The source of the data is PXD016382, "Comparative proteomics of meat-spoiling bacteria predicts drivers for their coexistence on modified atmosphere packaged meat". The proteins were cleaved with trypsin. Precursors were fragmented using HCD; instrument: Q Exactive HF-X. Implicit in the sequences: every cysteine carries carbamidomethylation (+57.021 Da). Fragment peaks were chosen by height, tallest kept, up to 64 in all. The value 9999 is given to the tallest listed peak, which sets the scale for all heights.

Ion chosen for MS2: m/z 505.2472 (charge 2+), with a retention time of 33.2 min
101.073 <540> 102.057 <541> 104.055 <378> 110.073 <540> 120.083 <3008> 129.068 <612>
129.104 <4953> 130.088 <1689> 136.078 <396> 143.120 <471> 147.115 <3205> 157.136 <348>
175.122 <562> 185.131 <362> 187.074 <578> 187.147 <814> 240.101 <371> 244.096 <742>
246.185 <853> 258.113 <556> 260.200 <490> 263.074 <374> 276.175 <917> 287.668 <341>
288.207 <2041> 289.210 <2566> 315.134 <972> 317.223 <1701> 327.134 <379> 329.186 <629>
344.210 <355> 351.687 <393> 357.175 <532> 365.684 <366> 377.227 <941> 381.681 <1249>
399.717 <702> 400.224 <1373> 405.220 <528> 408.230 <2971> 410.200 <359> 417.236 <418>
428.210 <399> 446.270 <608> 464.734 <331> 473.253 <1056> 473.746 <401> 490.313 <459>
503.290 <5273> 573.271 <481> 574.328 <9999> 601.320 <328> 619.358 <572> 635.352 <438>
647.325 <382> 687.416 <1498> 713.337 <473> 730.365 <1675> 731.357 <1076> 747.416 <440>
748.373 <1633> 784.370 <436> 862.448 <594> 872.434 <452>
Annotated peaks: {"y1+": 147.115, "y2+": 246.185, "y3+": 377.227, "y4+": 490.313, "y5+": 619.358, "y6+": 747.416, "y7+": 862.448, "b2+": 263.074, "y1-H2O+": 129.104, "y1-NH3+": 130.088, "b3-CH4SO+": 327.134, "imm. Q": 101.073, "imm. E": 102.057, "imm. M": 104.055}
Putative IDs: {"M(+15.99)DQEIMVK": "90%"}
Theoretical neutral mass: 1008.4620 Da | Precursor error: +17.7 ppm | Neutral mass: 1008.480 Da